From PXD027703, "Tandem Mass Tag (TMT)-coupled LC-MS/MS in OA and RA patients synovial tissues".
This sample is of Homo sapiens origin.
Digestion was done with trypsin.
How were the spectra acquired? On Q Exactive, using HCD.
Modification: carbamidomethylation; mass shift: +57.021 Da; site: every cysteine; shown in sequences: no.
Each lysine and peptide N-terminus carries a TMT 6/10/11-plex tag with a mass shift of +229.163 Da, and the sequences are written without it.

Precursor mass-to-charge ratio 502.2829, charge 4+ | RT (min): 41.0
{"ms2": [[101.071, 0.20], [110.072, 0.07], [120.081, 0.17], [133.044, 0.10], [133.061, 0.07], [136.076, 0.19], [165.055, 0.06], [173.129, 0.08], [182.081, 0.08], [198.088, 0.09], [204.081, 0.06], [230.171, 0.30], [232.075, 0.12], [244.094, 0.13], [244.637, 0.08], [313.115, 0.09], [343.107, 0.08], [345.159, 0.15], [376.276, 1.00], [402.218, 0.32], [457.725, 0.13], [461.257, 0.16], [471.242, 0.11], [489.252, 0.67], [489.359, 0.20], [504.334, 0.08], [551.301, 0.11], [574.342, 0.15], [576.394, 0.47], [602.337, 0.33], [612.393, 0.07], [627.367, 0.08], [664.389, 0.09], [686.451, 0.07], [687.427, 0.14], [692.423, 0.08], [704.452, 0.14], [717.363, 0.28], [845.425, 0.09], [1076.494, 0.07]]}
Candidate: GDSIDQCALIQSIK
Reliability: 99%
Other contenders: none
Precursor mass error: +5.2 ppm
Share of listed intensity explained: 74%
Backbone bonds with an ion: 10 of 13
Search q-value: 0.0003
Stretches of unproven order: G1-D2, C7-A8
Peak annotations:
376.276 → y1
489.252 → b3
576.394 → y3
602.337 → b4
402.218 → b2
230.171 → cleaved tag
717.363 → b5
101.071 → imm(Q)
489.359 → y2
461.257 → a3
345.159 → int. CAL
574.342 → a4
687.427 → y4-NH3
704.452 → y4
244.094 → int. DQ
232.075 → int. CA
471.242 → b3-H2O
133.044 → imm(C(cam))
845.425 → b6
1076.494 → b8
204.081 → int. CA-CO